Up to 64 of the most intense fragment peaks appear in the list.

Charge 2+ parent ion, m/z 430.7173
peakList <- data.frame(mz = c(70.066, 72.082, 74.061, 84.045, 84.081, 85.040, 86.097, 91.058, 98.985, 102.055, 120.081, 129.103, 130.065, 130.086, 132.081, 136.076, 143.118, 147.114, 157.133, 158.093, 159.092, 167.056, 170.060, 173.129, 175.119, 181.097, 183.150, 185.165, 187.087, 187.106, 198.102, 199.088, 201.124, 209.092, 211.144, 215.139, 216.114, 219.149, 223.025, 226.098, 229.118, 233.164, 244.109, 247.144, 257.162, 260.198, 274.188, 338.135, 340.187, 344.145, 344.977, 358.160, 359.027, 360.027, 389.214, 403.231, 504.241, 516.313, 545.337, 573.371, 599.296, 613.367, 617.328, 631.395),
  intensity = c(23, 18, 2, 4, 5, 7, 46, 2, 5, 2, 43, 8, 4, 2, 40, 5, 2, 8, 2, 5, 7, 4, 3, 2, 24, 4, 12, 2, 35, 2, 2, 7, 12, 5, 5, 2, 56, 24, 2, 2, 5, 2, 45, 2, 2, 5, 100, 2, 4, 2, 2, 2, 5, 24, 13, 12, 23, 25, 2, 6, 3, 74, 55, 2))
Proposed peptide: GWLDDVR (0.99)
Error: +1.4 ppm | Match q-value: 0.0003 | Organism: Sordaria macrospora | Residues whose order the peaks leave open: G1-W2
What each peak is: 72.08 is imm(V); 86.10 is imm(L/I); 158.09 is y1-NH3; 159.09 is imm(W); 175.12 is y1; 201.12 is internal-LD-CO; 216.11 is a2; 226.10 is b2-H2O; 229.12 is internal-LD; 244.11 is b2; 257.16 is y2-NH3; 274.19 is y2; 344.15 is internal-LDD; 389.21 is y3; 504.24 is y4; 617.33 is y5

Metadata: Sample origin: Sordaria macrospora. Mycelium grown 3 d in liquid BMM; anti-TagRFP-T immunoprecipitation on Protein G Dynabeads; SDS-PAGE, lanes cut into 4 pieces, tryptic in-gel digestion, C18 StageTips; nanoLC C18 94 min gradient, Q Exactive HF, top10 HCD DDA; MaxQuant LFQ. The sample: material: mycelium; medium: biomalt maize medium (BMM), liquid; time: 3 days growth; extract: anti-TagRFP-T pulldown, in-gel tryptic digest. Peptides were generated by digestion with trypsin. These spectra were measured on Q Exactive HF. Where isotope peaks gave a fragment's charge, it was converted to its singly charged m/z.